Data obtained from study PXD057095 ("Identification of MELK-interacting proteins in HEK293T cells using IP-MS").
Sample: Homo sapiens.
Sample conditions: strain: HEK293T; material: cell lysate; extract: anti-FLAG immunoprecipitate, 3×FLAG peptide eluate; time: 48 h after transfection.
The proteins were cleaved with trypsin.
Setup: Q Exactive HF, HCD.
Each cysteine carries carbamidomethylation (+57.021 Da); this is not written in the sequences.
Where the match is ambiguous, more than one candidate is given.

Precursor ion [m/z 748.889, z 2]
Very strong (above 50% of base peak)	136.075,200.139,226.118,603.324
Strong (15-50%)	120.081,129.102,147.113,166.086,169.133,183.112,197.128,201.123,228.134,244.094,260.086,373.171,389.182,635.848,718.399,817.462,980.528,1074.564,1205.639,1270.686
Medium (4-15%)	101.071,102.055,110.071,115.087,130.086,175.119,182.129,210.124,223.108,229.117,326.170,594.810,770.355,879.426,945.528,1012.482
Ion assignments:
101.071	a2
102.055	E immonium
129.102	y1-H2O
130.086	y1-NH3
136.075	Y immonium
147.113	y1
389.182	b4
594.810	y10-NH3++
603.324	y10++
718.399	y6
817.462	y7
980.528	y8
1205.639	y10
Sequence: AGYPQYVSEILEK
Probability correct: 99%
Molecular formula: C69H105N15O22
Matched intensity: 38%
Backbone bonds with an ion: 6 of 12
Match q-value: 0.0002
Observed mass: 1495.763 Da
Stretches of unproven order: A1-Y3, S8-E12